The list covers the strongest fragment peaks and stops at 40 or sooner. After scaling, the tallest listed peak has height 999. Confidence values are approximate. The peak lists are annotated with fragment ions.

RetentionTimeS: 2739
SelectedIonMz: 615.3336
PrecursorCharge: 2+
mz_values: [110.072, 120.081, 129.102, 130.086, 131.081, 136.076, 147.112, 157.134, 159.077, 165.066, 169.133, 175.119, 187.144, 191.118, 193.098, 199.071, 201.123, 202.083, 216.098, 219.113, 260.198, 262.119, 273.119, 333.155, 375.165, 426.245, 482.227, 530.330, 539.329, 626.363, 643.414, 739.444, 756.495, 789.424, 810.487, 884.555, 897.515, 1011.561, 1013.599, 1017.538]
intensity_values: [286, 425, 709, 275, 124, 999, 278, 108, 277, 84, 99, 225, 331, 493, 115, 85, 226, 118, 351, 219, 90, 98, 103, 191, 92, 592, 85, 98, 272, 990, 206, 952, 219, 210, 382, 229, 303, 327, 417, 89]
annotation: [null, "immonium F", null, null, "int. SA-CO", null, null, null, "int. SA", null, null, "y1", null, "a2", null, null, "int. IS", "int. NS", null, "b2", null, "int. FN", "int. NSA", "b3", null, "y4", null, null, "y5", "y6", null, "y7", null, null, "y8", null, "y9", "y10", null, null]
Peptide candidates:
* AFNSAISLPGPR [99%]
PTMs: none | Chemical formula: C55H88N16O16 | Precursor mass error: -3.1 ppm | Measured neutral mass: 1228.653 Da | Stretches of unproven order: A1-F2, P9-P11

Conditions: The sample derives from Homo sapiens. Fragmentation mode: HCD.